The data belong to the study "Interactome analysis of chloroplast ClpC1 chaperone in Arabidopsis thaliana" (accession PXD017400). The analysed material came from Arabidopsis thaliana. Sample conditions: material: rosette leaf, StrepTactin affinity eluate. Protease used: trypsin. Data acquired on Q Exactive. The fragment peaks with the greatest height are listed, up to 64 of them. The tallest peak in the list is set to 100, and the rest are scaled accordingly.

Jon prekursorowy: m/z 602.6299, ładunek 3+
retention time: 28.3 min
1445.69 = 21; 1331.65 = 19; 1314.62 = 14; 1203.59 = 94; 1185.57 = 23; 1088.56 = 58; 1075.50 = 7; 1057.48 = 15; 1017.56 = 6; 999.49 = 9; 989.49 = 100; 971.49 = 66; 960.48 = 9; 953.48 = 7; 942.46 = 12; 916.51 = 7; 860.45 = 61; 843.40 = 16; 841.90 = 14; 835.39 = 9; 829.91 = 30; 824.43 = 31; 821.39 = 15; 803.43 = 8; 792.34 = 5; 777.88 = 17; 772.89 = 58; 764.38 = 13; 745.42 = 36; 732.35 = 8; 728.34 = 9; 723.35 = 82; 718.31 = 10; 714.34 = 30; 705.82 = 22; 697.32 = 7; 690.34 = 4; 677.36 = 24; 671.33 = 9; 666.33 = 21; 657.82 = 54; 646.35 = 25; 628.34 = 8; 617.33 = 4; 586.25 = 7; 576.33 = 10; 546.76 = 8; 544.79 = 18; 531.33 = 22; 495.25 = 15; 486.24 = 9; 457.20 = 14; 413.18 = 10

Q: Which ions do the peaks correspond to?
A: 457.20: int. VNQD; 486.24: y8-H2O++; 495.25: y8++; 531.33: y4; 544.79: y9++; 586.25: b5-NH3; 628.34: y5-H2O; 646.35: y5; 657.82: y11-NH3++; 666.33: y11++; 714.34: y12-H2O++; 718.31: b6; 723.35: y12++; 745.42: y6; 764.38: y13-NH3++; 772.89: y13++; 821.39: b14-H2O++; 829.91: y14++; 860.45: y7; 971.49: y8-H2O; 989.49: y8; 1088.56: y9; 1185.57: y10-H2O; 1203.59: y10; 1314.62: y11-NH3; 1331.65: y11; 1445.69: y12

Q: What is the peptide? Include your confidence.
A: FNVNQDVEDVDRIDK [confident, 99%]

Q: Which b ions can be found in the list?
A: b6.

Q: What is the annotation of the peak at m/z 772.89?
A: The signal at m/z 772.89 corresponds to y13++, namely the last 13 residues (VNQDVEDVDRIDK), charge 2+.

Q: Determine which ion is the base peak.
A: Ion: y8. m/z: 989.49. Corresponds to the last 8 residues (EDVDRIDK), charge 1+.